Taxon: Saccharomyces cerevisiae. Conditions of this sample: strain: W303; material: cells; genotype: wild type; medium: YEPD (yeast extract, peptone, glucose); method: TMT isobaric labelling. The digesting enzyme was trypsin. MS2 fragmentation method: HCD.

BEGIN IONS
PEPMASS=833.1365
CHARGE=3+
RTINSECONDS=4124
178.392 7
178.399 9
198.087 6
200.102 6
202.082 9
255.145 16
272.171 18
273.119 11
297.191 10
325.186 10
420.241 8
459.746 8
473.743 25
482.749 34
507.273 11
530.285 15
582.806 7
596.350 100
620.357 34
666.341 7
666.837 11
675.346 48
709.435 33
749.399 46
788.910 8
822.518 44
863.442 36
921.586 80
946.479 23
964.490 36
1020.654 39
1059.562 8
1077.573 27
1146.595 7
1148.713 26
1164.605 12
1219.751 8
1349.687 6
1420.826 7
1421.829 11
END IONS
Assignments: y2+ = 272.171, y6+ = 596.350, y7+ = 709.435, y8+ = 822.518, y9+ = 921.586, y10+ = 1020.654, y11+ = 1148.713, y12+ = 1219.751, y14+ = 1420.826, b1+ = 420.241, b2+ = 507.273, b3+ = 620.357, b4+ = 749.399, b5+ = 863.442, b6+ = 964.490, b7+ = 1077.573, b8+ = 1164.605, b10+ = 1349.687, y2-NH3+ = 255.145, b6-H2O+ = 946.479, b7-H2O+ = 1059.562, b8-H2O+ = 1146.595, int(AQ) = 200.102, int(SN) = 202.082, int(SNA) = 273.119, int(PAGV) = 325.186, y14+ 13C = 1421.829
ID: [+304.2071]-DSIENTLSNAQVVLIPAGVPR - 0.99
Chemical formula: C103[13C]7H186N28[15N]2O35; Precursor mass error: +0.2 ppm; Explained intensity: 78%; Bond coverage: 16 of 20; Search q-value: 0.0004; Neutral mass: 2496.388 Da